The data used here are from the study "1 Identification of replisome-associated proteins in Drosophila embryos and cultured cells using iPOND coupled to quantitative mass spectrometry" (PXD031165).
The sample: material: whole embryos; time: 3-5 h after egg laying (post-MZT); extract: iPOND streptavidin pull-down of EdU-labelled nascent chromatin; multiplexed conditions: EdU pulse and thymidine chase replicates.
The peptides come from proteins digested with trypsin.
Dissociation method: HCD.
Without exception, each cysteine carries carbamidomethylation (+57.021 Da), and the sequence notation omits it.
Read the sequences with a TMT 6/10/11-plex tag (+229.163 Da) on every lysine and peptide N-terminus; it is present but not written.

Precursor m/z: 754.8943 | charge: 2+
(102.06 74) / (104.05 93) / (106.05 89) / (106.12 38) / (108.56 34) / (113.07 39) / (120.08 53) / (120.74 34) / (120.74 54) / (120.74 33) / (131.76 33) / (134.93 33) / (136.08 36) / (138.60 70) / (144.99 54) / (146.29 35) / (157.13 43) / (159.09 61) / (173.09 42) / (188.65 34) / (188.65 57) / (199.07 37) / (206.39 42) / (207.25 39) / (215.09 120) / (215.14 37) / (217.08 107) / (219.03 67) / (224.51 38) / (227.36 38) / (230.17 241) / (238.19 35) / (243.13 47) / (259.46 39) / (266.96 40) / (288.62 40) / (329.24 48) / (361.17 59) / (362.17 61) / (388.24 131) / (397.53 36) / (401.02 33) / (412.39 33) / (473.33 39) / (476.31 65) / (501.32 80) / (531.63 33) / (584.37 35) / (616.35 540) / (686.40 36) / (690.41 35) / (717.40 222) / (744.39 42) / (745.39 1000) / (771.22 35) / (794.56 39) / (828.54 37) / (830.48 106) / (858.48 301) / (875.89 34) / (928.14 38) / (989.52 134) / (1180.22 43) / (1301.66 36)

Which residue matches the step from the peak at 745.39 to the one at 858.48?
gap=113.09; residue=leucine or isoleucine (L/I); residue mass=113.08

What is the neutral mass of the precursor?
Evaluating 2 × (m/z − 1.00728) gives 1507.774 Da.

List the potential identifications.
GTLDEIMTALES, 90%

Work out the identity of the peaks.
745.39 = b5; 616.35 = b4; 858.48 = b6; 230.17 = tag ion; 717.40 = a5; 989.52 = b7; 388.24 = b2; 217.08 = y2-H2O; 830.48 = a6; 104.05 = immonium M; 106.05 = y1; 501.32 = b3; 102.06 = immonium E; 243.13 = int. EI; 173.09 = int. TA; 473.33 = a3; 215.14 = int. TL

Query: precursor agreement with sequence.
The mass error is +6.5 ppm, as the calculated m/z is 754.8894.

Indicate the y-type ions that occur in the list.
y1.

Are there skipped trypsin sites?
Zero missed sites.